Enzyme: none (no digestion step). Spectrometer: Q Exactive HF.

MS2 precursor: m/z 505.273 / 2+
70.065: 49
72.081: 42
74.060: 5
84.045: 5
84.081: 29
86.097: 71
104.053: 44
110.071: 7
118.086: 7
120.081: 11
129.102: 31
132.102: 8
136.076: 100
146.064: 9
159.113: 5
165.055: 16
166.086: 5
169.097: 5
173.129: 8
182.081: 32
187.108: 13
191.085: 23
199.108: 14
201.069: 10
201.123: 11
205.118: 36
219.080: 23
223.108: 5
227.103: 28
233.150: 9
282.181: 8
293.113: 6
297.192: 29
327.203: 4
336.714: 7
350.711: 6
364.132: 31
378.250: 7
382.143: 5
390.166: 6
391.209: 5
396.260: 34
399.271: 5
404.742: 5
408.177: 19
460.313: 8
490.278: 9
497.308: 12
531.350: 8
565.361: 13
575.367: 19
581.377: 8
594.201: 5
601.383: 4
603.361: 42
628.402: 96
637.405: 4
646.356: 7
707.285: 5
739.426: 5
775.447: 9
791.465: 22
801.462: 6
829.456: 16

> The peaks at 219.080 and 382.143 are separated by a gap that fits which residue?
Here the gap is 163.063, a match for tyrosine (Y) with its residue mass of 163.063.

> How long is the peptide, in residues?
The peptide has 9 residues.

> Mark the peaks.
132.102: y1
233.150: y2
460.313: y4
531.350: y5
628.402: y6
791.465: y7
219.080: b2
382.143: b3
201.069: b2-H2O
364.132: b3-H2O
191.085: a2
169.097: PA internal
173.129: VT-CO internal
201.123: VT internal
297.192: PAK internal
396.260: PAKV internal
497.308: PAKVT internal
70.065: Imm-P
72.081: Imm-V
74.060: Imm-T
84.081: Imm-K-NH3
86.097: Imm-L/I
104.053: Imm-M
136.076: Imm-Y

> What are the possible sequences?
MSYPAKVTL
Confidence: 99%

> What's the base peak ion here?
m/z 136.076 is labelled Imm-Y, which refers to the immonium ion of tyrosine.

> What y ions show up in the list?
y1, y2, y4, y5, y6 and y7.

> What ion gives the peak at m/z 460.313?
For m/z 460.313, the assignment is y4: the last 4 residues (KVTL), charge 1+.

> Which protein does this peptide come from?
Trimeric intracellular cation channel type B (TMEM38B, Q9NVV0, Homo sapiens), residues 179 to 187.